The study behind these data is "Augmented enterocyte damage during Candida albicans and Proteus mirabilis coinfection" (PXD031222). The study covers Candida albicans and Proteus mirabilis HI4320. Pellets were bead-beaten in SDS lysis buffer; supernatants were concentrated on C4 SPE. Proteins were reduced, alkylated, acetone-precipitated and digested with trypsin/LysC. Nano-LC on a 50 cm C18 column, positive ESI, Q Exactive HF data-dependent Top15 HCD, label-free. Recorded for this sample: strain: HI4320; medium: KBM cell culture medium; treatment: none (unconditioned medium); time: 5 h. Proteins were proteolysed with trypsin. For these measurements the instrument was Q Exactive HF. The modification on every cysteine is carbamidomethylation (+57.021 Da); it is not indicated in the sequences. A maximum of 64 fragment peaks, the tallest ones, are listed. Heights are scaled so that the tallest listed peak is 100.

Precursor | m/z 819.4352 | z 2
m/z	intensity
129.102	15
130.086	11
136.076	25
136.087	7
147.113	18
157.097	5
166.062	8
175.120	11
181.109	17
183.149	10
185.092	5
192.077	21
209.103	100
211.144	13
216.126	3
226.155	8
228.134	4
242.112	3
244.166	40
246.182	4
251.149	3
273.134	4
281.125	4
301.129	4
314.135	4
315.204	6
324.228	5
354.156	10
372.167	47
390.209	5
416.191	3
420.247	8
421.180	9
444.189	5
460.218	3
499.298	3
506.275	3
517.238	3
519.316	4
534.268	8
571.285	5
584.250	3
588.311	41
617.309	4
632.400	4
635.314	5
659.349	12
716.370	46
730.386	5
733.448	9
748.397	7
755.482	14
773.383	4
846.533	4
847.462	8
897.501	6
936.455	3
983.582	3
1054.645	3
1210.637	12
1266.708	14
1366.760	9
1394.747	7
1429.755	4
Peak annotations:
m/z 147.113: y1 +K
m/z 246.182: y2 +V
m/z 420.247: y4 +SS
m/z 519.316: y5 +V
m/z 632.400: y6 +L
m/z 733.448: y7 +T
m/z 846.533: y8 +I
m/z 983.582: y9 +H
m/z 1266.708: y12 +PDA
m/z 1429.755: y13 +Y
m/z 209.103: b2 +AH
m/z 372.167: b3 +Y
m/z 584.250: b5 +PD
m/z 129.102: y1-H2O
m/z 130.086: y1-NH3
m/z 315.204: y3-H2O
m/z 354.156: b3-H2O
m/z 181.109: a2
m/z 251.149: HI internal
m/z 273.134: HY-CO internal
m/z 301.129: HY internal
m/z 534.268: PDAHI internal
m/z 635.314: PDAHIT internal
m/z 136.076: Y immonium
Likeliest peptide: AHYPDAHITLVSSVK
Estimated confidence: 0.99
Mods: none
Formula: C74H116N20O22
Intensity explained: 47%
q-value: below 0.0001
Observed mass: 1636.856 Da
Residues whose order the peaks leave open: A1-H2, P4-D5